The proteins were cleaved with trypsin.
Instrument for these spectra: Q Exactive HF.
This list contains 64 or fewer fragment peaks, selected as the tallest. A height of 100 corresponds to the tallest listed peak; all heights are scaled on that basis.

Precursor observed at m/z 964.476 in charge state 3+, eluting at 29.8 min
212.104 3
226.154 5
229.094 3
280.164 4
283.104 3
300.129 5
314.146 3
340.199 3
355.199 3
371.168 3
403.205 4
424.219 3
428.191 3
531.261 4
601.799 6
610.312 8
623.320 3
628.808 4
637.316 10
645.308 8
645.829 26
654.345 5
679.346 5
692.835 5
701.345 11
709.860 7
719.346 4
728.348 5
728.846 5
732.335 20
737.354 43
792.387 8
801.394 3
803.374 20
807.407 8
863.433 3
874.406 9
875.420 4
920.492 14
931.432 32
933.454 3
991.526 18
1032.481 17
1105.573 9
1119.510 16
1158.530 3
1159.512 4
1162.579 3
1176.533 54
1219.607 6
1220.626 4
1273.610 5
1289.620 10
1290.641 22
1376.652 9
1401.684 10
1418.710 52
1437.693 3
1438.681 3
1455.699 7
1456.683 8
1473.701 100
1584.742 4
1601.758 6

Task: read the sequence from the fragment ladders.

The 3+ precursor at m/z 964.476 corresponds to a neutral mass of 2890.406 Da.

For the y series, read from the C-terminus and start from water plus a proton (19.018):
y(n) 403.205: +384.187 = residues left unassigned
y(n) 531.261: +128.056 = Q
y(n) 645.308: +114.047 = N
y(n) 732.335: +87.027 = S
y(n) 803.374: +71.039 = A
y(n) 874.406: +71.032 = A
y(n) 931.432: +57.026 = G
y(n) 1032.481: +101.049 = T
y(n) 1119.510: +87.029 = S
y(n) 1176.533: +57.023 = G
y(n) 1289.620: +113.087 = L/I
y(n) 1376.652: +87.032 = S
y(n) 1473.701: +97.049 = P
y(n) 1601.758: +128.057 = Q
From the final y ion to the full peptide (MH+): 1289.66 = residues left unassigned

b ladder, read from the N-terminal end, beginning with a proton (1.007):
b2 226.154: +225.147 = maybe K + P; order not shown
b3 340.199: +114.045 = N
b(n) 679.346: +339.147 = residues left unassigned
b(n) 807.407: +128.061 = Q
b(n) 920.492: +113.085 = L/I
b(n) 991.526: +71.034 = A
b(n) 1105.573: +114.047 = N
b(n) 1219.607: +114.034 = N
b(n) 1290.641: +71.034 = A
b(n) 1418.710: +128.069 = Q

Result: <225.147>N<339.147>QLANNAQPSLGSTGAASNQ<384.187>, incomplete where a mass is shown. L stands for leucine or isoleucine, which have the same mass.

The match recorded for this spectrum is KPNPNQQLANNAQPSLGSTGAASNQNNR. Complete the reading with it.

KP accounts for the 225.147 gap (calc. 225.148).
PNQ accounts for the 339.147 gap (calc. 339.154).
NNR accounts for the 384.187 gap (calc. 384.187).
Its calculated mass is 2890.403 Da, and the precursor gives 2890.406.

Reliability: 99%
Assigned peaks:
| m/z | ion |
|---|---|
| 1473.701 | y15 |
| 1176.533 | y12 |
| 1418.710 | b13 |
| 737.354 | y15 2+ |
| 931.432 | y9 |
| 645.829 | b12 2+ |
| 1290.641 | b12 |
| 803.374 | y7 |
| 732.335 | y6 |
| 991.526 | b9 |
| 1032.481 | y10 |
| 1119.510 | y11 |
| 920.492 | b8 |
| 701.345 | b13-NH3 2+ |
| 1289.620 | y13 |
| 1401.684 | b13-NH3 |
| 637.316 | b12-NH3 2+ |
| 874.406 | y8 |
| 1105.573 | b10 |
| 1376.652 | y14 |
| 610.312 | b11 2+ |
| 645.308 | y5 |
| 1456.683 | y15-NH3 |
| 807.407 | b7 |
| 792.387 | y16-H2O 2+ |
| 709.860 | b13 2+ |
| 1455.699 | y15-H2O |
| 1219.607 | b11 |
| 1601.758 | y16 |
| 601.799 | b11-NH3 2+ |
| 679.346 | b6 |
| 300.129 | int. ANN |
| 226.154 | b2 |
| 728.846 | y15-NH3 2+ |
| 1273.610 | b12-NH3 |
| 728.348 | y15-H2O 2+ |
| 531.261 | y4 |
| 1159.512 | y12-NH3 |
| 403.205 | y3 |
| 1584.742 | y16-NH3 |
| 371.168 | int. NQQ |
| 340.199 | b3 |
| 229.094 | int. NN |
| 801.394 | y16 2+ |
| 355.199 | int. PSLG |
| 428.191 | int. NNAQ |
| 314.146 | int. NAQ |
| 1158.530 | y12-H2O |
| 212.104 | int. PN |